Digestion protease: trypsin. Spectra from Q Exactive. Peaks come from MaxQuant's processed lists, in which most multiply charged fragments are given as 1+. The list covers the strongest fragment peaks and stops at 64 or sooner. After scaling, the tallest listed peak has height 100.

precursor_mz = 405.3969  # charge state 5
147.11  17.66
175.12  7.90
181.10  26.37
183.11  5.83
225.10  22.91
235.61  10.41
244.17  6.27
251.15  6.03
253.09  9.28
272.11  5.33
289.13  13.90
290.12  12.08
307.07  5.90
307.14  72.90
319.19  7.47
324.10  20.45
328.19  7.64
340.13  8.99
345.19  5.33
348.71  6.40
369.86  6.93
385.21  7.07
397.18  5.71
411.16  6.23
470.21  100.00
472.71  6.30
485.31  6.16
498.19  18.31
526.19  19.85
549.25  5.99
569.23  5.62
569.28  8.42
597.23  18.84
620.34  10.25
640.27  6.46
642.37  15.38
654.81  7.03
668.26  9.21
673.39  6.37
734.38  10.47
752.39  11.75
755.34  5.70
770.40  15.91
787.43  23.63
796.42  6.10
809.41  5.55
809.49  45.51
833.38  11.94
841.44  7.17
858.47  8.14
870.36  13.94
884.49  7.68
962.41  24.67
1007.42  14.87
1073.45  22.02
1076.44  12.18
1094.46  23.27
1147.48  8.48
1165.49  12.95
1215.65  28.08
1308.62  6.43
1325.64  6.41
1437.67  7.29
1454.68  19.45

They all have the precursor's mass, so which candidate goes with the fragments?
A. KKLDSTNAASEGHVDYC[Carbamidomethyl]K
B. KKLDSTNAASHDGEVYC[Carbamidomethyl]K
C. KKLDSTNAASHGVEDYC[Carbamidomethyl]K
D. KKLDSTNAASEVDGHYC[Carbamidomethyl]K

The answer is B, KKLDSTNAASHDGEVYC[Carbamidomethyl]K. Matched b and y ions: 11 for A, 16 for B, 12 for C and 11 for D.

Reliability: 99%
Marked peaks: 470.21 is y3 | 307.14 is y2 | 787.43 is b7 | 1094.46 is y9 | 225.10 is int(SH) | 324.10 is int(YC[Carbamidomethyl]) | 1454.68 is b14 | 147.11 is y1 | 770.40 is b7-NH3 | 1007.42 is y8 | 870.36 is y7 | 289.13 is y2-H2O | 1165.49 is y10 | 1076.44 is y9-H2O | 290.12 is y2-NH3 | 235.61 is y3(2+) | 253.09 is int(HD) | 340.13 is int(SHD) | 1147.48 is y10-H2O | 569.28 is y4 | 858.47 is b8 | 328.19 is b6-H2O(2+) | 1437.67 is b14-NH3 | 841.44 is b8-NH3 | 385.21 is b7-H2O(2+) | 654.81 is b13-NH3(2+) | 1308.62 is b13-NH3 | 1325.64 is b13 | 673.39 is b6 | 411.16 is int(ASHD) | 485.31 is b4 | 755.34 is y6